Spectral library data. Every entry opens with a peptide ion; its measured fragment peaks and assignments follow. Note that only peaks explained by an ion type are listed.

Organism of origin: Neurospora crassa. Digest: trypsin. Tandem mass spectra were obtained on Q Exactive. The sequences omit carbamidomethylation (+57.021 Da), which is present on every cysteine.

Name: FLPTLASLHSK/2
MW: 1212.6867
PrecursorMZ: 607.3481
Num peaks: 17
110.07 35 imm(H)
120.08 100 imm(F)
129.10 69 y1-18
130.09 15 y1-17
147.11 14 y1
233.16 45 a2
234.15 11 y2
261.16 7 b2
353.19 11 y3-18
371.20 26 y3
477.27 11 y9^2
484.29 8 y4
571.32 15 y5
642.36 26 y6
755.44 28 y7
856.49 26 y8
953.55 20 y9
Reliability: 0.99

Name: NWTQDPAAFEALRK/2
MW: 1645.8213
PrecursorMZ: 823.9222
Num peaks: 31
101.07 3 imm(Q)
102.06 6 imm(E)
120.08 6 imm(F)
129.10 11 y1-18
130.09 5 y1-17
147.11 3 y1
159.09 24 imm(W)
169.10 4 int PA
201.09 5 int EA
230.11 7 int TQ
240.13 5 int PAA
244.09 4 int QD
273.14 56 a2
284.10 20 b2-17
288.14 2 int WT
301.13 38 b2
303.21 5 y2
345.14 11 int TQD
384.17 8 b3-18
385.15 2 b3-17
402.18 10 b3
487.34 10 y4
501.79 12 y9^2
616.38 6 y5
763.45 9 y6
816.48 2 y7-18
834.48 10 y7
985.55 8 y9-17
1002.57 100 y9
1117.60 14 y10
1346.71 12 y12
Reliability: 0.99

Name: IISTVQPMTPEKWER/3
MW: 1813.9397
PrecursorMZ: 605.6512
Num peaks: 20
101.07 22 imm(Q)
102.06 8 imm(E)
104.05 11 imm(M)
159.09 42 imm(W)
175.12 30 y1
199.18 100 a2
227.18 20 b2
304.16 7 y2
330.15 9 int PMT
464.24 9 y7-18^2
473.24 7 y7^2
490.24 7 y3
587.29 19 y9^2
618.34 15 y4
642.31 17 y10-18^2
642.81 24 y10-17^2
844.43 46 y6
945.48 16 y7
1076.53 11 y8
1173.57 82 y9
Reliability: 0.99